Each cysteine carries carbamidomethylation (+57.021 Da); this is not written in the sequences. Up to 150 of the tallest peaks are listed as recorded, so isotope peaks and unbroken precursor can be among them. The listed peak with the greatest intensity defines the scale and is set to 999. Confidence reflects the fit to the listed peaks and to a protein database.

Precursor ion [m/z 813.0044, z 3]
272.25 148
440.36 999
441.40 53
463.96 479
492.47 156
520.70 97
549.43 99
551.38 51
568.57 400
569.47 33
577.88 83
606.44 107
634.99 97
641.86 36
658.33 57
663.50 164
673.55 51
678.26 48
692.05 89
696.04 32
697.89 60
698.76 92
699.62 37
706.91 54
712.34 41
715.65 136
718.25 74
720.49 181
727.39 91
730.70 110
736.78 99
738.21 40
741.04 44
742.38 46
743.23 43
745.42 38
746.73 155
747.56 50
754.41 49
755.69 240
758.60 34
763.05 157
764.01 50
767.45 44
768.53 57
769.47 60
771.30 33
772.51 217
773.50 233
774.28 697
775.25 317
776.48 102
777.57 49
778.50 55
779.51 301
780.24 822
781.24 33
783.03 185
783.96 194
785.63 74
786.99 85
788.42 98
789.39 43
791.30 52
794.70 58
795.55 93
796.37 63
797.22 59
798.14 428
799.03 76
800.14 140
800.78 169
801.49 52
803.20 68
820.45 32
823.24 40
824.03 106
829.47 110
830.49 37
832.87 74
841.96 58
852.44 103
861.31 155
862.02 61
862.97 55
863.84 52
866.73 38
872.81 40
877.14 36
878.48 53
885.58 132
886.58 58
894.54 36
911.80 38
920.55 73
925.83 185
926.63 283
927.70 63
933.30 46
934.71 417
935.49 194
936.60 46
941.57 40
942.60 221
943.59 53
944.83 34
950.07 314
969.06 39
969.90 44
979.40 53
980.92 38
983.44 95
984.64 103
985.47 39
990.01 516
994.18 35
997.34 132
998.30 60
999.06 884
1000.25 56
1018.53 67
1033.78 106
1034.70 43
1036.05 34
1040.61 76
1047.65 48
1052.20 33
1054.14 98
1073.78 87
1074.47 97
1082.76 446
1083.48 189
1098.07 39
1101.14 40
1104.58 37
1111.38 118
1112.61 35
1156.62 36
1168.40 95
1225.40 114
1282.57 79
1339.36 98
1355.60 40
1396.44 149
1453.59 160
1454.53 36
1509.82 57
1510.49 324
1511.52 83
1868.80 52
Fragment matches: no assignments
Best hit: not identified
Neutral mass: 2435.991 Da

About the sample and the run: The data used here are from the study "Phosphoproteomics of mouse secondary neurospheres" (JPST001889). Origin (species): Mus musculus. Sample conditions: material: secondary neurospheres (neural stem cells). The digest was prepared with trypsin. Note that the instrument was LTQ Orbitrap. Fragment tolerance: 0.5 m/z.